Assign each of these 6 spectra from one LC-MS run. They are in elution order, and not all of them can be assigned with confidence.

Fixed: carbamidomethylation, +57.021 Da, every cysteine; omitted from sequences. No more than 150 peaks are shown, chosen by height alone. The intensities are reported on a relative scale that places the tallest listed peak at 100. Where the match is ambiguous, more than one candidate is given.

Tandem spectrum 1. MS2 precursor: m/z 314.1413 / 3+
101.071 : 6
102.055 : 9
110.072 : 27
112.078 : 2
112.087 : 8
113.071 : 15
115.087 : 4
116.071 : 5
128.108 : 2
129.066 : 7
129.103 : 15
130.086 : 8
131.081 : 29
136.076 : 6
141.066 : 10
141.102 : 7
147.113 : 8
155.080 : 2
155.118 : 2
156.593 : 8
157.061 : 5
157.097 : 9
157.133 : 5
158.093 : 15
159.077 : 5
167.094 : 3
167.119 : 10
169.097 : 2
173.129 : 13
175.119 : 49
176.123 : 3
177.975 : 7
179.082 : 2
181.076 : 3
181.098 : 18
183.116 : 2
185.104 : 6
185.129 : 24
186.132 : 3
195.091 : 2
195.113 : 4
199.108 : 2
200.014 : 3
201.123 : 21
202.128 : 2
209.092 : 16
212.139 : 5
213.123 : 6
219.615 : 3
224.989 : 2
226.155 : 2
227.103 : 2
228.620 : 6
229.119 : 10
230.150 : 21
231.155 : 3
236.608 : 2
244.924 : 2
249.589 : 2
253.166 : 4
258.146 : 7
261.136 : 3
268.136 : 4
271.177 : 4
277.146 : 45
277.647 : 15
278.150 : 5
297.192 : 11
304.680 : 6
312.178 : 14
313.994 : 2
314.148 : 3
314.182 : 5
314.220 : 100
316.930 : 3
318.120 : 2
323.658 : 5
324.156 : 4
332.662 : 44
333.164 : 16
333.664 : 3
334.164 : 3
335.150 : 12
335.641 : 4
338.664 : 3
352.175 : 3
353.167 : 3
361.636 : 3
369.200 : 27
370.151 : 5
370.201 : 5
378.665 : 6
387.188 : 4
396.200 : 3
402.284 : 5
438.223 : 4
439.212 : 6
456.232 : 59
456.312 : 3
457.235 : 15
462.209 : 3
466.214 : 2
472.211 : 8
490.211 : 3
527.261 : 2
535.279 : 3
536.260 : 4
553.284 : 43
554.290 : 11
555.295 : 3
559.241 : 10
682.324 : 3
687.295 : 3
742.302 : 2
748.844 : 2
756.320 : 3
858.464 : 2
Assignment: unassigned

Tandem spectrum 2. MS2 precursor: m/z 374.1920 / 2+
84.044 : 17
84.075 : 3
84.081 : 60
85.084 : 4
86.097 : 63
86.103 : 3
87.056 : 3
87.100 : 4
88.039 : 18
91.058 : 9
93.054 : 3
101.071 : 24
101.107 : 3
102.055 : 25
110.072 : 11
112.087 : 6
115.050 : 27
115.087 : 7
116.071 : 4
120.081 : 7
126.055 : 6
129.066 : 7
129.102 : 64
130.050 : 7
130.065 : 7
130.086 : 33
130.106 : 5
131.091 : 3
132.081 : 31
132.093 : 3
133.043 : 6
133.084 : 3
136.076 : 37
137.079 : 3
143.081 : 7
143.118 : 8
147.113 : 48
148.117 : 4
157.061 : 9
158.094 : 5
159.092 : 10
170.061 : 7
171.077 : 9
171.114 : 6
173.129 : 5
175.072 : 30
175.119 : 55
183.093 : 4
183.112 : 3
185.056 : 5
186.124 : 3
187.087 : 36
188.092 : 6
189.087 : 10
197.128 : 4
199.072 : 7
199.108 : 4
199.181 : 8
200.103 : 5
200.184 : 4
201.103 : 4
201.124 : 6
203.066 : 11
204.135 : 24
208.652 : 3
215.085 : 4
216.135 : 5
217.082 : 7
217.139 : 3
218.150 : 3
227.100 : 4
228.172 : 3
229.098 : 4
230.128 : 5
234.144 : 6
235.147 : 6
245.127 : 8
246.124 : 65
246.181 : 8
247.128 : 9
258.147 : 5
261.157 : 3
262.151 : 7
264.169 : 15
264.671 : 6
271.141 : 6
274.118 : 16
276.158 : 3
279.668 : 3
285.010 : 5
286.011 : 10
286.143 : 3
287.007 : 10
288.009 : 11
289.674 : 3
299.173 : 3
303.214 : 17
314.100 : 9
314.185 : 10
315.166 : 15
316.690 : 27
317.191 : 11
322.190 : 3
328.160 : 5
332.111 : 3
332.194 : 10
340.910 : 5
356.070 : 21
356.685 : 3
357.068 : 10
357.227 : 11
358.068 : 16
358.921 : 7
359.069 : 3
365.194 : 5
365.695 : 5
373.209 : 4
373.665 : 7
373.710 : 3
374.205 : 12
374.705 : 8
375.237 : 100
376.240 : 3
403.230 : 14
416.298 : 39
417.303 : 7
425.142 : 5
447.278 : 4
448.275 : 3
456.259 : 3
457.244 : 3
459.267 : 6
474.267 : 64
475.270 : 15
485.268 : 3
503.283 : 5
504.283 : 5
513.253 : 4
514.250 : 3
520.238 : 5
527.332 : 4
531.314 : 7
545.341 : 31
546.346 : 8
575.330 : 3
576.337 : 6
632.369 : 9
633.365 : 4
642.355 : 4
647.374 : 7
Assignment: SWAAQGK (90%)
Explained peaks:
m/z 147.113: y1+
m/z 204.135: y2+
m/z 332.194: y3+
m/z 403.230: y4+
m/z 474.267: y5+
m/z 274.118: b2+
m/z 129.102: y1-H2O+
m/z 130.086: y1-NH3+
m/z 186.124: y2-H2O+
m/z 314.185: y3-H2O+
m/z 315.166: y3-NH3+
m/z 457.244: y5-NH3+
m/z 246.124: a2+
m/z 271.141: AAQ internal
m/z 328.160: AAQG internal
m/z 84.044: Q-NH3 immonium
m/z 84.081: K-NH3 immonium
m/z 101.071: Q immonium
m/z 101.107: K immonium
m/z 159.092: W immonium
m/z 85.084: K-NH3 immonium isotope
m/z 131.091: y1-NH3+ isotope
m/z 148.117: y1+ isotope
m/z 247.128: a2+ isotope
m/z 475.270: y5+ isotope

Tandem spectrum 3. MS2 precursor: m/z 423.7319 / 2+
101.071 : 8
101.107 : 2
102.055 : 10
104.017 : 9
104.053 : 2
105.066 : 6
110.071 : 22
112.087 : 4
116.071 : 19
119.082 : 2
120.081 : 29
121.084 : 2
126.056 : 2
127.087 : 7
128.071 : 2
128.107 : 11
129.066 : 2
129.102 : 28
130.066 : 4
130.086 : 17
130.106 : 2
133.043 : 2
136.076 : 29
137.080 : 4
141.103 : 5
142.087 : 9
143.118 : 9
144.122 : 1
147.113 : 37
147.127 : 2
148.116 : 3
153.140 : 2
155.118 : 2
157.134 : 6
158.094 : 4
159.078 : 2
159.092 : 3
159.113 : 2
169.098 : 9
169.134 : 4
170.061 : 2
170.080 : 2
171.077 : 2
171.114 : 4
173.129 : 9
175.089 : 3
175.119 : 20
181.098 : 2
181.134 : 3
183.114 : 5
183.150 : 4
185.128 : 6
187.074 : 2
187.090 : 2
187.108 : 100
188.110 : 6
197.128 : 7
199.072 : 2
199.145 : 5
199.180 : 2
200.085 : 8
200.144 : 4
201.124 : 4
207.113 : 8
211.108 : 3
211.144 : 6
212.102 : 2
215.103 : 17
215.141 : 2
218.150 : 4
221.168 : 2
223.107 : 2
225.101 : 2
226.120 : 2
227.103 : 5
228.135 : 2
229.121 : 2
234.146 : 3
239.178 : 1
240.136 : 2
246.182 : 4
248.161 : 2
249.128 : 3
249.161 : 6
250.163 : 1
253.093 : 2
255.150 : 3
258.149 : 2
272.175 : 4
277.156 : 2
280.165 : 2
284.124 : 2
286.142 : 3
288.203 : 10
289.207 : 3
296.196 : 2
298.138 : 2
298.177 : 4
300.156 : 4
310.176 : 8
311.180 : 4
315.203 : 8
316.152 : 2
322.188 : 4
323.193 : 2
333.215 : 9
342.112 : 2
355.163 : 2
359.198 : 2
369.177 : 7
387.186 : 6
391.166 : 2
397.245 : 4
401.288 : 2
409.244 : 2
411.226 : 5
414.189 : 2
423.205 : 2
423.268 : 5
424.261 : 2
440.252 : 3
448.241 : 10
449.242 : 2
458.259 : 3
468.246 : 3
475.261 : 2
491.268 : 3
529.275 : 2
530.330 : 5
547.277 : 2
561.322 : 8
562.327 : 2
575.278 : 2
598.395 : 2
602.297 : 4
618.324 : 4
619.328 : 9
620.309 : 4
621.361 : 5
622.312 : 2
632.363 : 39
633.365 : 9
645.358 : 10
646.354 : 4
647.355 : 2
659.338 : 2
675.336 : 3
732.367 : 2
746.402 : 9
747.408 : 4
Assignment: DVALDSVK (95%)
Explained peaks:
m/z 147.113: y1+
m/z 246.182: y2+
m/z 333.215: y3+
m/z 448.241: y4+
m/z 561.322: y5+
m/z 632.363: y6+
m/z 215.103: b2+
m/z 286.142: b3+
m/z 129.102: y1-H2O+
m/z 130.086: y1-NH3+
m/z 315.203: y3-H2O+
m/z 187.108: a2+
m/z 258.149: a3+
m/z 298.138: LDS-H2O internal
m/z 300.156: ALD internal
m/z 316.152: LDS internal
m/z 387.186: ALDS internal
m/z 101.107: K immonium
m/z 130.106: y1-H2O+ isotope
m/z 148.116: y1+ isotope
m/z 188.110: a2+ isotope
m/z 449.242: y4+ isotope
m/z 562.327: y5+ isotope
m/z 633.365: y6+ isotope

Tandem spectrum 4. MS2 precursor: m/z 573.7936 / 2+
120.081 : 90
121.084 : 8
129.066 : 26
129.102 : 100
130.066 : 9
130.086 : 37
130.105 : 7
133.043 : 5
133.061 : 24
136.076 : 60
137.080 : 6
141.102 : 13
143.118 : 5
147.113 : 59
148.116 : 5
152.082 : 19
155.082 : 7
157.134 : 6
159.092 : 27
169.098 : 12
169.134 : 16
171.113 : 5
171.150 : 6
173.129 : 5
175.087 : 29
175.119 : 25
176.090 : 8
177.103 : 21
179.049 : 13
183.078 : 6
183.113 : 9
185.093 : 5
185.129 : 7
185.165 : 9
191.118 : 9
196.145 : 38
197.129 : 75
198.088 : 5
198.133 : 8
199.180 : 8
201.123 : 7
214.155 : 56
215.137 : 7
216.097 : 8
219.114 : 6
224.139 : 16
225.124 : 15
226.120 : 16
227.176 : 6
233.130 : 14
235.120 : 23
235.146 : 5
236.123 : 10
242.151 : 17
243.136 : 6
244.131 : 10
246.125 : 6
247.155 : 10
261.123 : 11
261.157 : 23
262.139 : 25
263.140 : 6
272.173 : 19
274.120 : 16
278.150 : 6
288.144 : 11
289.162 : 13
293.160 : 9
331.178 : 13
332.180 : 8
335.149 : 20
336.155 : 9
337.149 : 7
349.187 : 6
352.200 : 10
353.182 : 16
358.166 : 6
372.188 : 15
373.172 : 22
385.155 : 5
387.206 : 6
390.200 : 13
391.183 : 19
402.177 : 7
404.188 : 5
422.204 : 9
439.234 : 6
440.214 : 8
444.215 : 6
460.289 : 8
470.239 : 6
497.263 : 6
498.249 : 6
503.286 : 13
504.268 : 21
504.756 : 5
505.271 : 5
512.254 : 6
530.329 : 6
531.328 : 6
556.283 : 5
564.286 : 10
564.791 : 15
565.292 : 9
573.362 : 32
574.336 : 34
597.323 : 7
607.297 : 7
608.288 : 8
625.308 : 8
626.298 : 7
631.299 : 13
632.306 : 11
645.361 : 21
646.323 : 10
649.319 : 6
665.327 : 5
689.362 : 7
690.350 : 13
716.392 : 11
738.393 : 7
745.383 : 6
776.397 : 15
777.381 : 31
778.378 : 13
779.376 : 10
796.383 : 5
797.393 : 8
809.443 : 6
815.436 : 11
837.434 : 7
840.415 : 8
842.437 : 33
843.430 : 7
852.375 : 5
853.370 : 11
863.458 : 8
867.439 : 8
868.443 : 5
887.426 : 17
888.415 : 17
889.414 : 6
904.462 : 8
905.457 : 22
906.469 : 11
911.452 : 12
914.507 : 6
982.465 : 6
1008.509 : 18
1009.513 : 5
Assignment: no reliable match

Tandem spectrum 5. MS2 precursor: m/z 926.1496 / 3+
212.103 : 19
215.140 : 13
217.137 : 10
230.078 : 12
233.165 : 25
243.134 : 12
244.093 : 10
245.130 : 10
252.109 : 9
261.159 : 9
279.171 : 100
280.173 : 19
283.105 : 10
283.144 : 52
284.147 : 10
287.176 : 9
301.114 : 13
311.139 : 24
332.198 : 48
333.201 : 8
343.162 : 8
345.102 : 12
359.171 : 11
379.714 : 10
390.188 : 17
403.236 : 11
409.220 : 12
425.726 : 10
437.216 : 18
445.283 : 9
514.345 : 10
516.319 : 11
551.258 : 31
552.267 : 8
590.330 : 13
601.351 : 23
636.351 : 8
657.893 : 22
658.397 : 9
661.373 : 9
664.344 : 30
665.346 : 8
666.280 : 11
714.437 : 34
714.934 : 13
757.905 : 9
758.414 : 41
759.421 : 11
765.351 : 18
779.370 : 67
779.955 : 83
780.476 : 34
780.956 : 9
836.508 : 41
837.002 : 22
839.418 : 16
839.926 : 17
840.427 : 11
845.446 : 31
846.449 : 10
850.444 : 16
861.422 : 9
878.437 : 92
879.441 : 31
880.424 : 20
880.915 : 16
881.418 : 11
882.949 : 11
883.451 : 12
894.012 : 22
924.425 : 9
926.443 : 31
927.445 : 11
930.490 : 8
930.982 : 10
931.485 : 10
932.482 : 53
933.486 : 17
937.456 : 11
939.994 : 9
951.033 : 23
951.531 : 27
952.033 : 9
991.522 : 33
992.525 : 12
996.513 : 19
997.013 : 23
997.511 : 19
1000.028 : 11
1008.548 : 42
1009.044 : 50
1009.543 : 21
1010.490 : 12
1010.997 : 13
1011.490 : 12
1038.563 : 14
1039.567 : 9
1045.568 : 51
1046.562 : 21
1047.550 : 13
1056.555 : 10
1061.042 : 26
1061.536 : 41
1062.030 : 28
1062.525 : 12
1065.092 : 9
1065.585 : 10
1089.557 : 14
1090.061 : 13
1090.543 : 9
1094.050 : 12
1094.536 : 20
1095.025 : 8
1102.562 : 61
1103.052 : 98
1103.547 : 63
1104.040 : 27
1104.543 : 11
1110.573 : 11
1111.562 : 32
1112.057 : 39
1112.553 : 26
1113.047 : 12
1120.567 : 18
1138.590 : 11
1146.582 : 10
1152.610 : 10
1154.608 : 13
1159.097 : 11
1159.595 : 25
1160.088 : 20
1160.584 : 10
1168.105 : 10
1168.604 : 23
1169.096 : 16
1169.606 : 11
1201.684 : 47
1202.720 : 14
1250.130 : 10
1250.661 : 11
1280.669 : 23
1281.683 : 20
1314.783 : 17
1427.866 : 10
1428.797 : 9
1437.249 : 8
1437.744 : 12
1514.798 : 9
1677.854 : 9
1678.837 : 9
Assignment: LAFLAANSLHNQPHYSLNETLYFL (90%)
Explained peaks:
m/z 279.171: y2+
m/z 332.198: b3+
m/z 445.283: b4+
m/z 516.319: b5+
m/z 1038.563: b10+
m/z 1152.610: b11+
m/z 1280.669: b12+
m/z 1514.798: b14+
m/z 757.905: b14++
m/z 1677.854: b15+
m/z 839.418: b15++
m/z 882.949: b16++
m/z 996.513: b18++
m/z 1061.042: b19++
m/z 1111.562: b20++
m/z 1168.105: b21++
m/z 261.159: y2-H2O+
m/z 861.422: y14-NH3++
m/z 930.490: b17-H2O++
m/z 1102.562: b20-H2O++
m/z 1103.052: b20-NH3++
m/z 1159.097: b21-H2O++
m/z 1159.595: b21-NH3++
m/z 403.236: AFLA internal
m/z 280.173: y2+ isotope
m/z 333.201: b3+ isotope
m/z 839.926: b15++ isotope
m/z 840.427: b15++ 2nd isotope
m/z 883.451: b16++ isotope
m/z 997.013: b18++ isotope
m/z 997.511: b18++ 2nd isotope
m/z 1039.567: b10+ isotope
m/z 1061.536: b19++ isotope
m/z 1062.030: b19++ 2nd isotope
m/z 1062.525: b19++ 3rd isotope
m/z 1103.547: b20-NH3++ isotope
m/z 1104.040: b20-NH3++ 2nd isotope
m/z 1104.543: b20-NH3++ 3rd isotope
m/z 1112.057: b20++ isotope
m/z 1112.553: b20++ 2nd isotope
m/z 1113.047: b20++ 3rd isotope
m/z 1160.088: b21-NH3++ isotope
m/z 1160.584: b21-NH3++ 2nd isotope
m/z 1168.604: b21++ isotope
m/z 1169.096: b21++ 2nd isotope
m/z 1169.606: b21++ 3rd isotope
m/z 1281.683: b12+ isotope

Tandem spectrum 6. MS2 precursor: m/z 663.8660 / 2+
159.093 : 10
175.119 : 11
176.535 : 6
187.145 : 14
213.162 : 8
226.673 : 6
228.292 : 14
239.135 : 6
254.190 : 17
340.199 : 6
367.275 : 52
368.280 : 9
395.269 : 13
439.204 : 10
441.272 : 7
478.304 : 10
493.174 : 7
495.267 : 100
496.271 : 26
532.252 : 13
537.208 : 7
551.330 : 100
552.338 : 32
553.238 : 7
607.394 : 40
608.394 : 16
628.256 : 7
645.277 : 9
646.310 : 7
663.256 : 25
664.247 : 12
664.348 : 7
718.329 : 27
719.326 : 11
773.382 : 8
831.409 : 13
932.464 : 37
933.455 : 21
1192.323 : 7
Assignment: unassigned

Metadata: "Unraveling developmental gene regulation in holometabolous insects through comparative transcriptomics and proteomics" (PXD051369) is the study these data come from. The sample was sourced from Bombyx mori. Sample conditions: material: whole animal; time: egg, freshly laid (white); stage: egg. Digestion of the proteins employed trypsin. Instrument: Orbitrap Exploris 480 (fragmentation by HCD).